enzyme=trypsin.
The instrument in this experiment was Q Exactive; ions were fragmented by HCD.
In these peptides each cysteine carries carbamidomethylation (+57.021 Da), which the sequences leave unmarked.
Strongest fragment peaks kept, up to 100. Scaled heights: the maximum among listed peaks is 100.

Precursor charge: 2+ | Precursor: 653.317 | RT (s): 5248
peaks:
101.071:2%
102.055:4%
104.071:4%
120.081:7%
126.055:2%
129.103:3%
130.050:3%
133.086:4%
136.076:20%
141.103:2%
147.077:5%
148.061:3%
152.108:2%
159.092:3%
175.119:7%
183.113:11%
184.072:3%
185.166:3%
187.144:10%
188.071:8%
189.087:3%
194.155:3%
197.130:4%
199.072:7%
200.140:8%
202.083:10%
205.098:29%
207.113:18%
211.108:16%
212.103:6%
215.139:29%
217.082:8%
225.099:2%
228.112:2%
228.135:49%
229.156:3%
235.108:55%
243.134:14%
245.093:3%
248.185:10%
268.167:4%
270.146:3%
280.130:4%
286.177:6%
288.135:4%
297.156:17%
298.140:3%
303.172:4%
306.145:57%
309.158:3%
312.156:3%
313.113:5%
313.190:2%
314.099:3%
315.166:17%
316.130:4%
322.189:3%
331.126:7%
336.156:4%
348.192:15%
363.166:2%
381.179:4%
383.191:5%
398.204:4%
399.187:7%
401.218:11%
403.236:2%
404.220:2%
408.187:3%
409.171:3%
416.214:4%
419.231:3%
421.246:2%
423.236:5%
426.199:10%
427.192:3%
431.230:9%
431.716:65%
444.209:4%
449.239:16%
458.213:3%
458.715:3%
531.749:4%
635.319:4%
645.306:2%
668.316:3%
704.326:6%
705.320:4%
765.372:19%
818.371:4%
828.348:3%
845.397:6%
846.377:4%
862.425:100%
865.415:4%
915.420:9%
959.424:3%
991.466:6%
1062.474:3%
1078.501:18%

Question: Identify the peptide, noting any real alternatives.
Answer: LNSEPPNMTFR
Chance of being right: 0.99

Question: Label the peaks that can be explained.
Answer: 102.06 is E immonium, 120.08 is F immonium, 175.12 is y1, 200.14 is a2, 211.11 is b2-NH3, 228.14 is b2, 297.16 is b3-H2O, 298.14 is b3-NH3, 309.16 is internal PPN, 313.11 is internal NSE-H2O, 315.17 is b3, 322.19 is y2, 331.13 is internal NSE, 383.19 is y6++, 416.21 is a4, 423.24 is y3, 426.20 is b4-H2O, 431.72 is y7++, 444.21 is b4, 668.32 is y5, 765.37 is y6, 845.40 is y7-NH3, 862.43 is y7, 991.47 is y8, 1078.50 is y9

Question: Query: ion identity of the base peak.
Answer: At m/z 862.425 the ion is y7, which denotes the last 7 residues (PPNMTFR), charge 1+.

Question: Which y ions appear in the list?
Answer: y1, y2, y3, y5, y6, y7, y8 and y9.

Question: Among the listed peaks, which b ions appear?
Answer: b2, b3 and b4.

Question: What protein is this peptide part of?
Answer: OBG-type G domain-containing protein (AXG93_3271s1090, A0A176VQN8), residues 173 to 183; it is shared, with other genes numbering 1.